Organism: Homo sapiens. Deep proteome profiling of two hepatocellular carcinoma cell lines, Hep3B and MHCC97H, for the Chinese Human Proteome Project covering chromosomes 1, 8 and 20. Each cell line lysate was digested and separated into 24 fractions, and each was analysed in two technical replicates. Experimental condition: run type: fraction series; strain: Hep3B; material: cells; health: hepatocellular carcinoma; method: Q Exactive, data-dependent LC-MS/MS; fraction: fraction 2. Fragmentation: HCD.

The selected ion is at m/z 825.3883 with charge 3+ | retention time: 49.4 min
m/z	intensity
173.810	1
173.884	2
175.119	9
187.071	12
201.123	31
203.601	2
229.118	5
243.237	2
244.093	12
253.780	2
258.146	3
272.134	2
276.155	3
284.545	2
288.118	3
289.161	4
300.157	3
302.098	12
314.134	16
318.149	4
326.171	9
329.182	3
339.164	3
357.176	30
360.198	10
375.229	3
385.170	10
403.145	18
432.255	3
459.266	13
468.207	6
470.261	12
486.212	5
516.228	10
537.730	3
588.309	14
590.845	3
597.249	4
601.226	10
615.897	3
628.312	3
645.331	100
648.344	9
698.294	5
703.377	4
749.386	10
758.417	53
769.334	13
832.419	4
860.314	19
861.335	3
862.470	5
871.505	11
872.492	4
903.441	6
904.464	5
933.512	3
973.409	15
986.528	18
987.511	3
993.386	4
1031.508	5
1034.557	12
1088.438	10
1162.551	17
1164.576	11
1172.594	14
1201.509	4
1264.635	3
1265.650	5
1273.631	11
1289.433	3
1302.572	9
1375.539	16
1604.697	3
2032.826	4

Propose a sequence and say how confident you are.
DIPLDC(cam)DC(cam)VLTGEDILGEVANR, 0.99

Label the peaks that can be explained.
m/z 645.331: y(6)
m/z 758.417: y(7)
m/z 201.123: a(2)
m/z 357.176: internal GEVA
m/z 403.145: internal TGED
m/z 986.528: y(9)
m/z 588.309: y(5)
m/z 1172.594: y(11)
m/z 459.266: y(4)
m/z 187.071: internal GE
m/z 302.098: internal GED
m/z 1273.631: y(12)
m/z 871.505: y(8)
m/z 360.198: y(3)
m/z 601.226: internal PLDC(cam)D
m/z 1088.438: b(9)
m/z 326.171: b(3)
m/z 1302.572: b(11)
m/z 175.119: y(1)
m/z 229.118: b(2)
m/z 1201.509: b(10)
m/z 289.161: y(2)
m/z 300.157: internal LGE
m/z 288.118: internal TGE
m/z 628.312: y(6)-NH3
m/z 272.134: y(2)-NH3

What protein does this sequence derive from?
Microtubule-actin cross-linking factor 1, isoforms 6/7 (MACF1, O94854), residues 413 to 434.

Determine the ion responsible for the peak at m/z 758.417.
m/z 758.417, ion y(7), the last 7 residues (LGEVANR), charge 1+.

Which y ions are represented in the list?
y1, y2, y3, y4, y5, y6, y7, y8, y9, y11 and y12.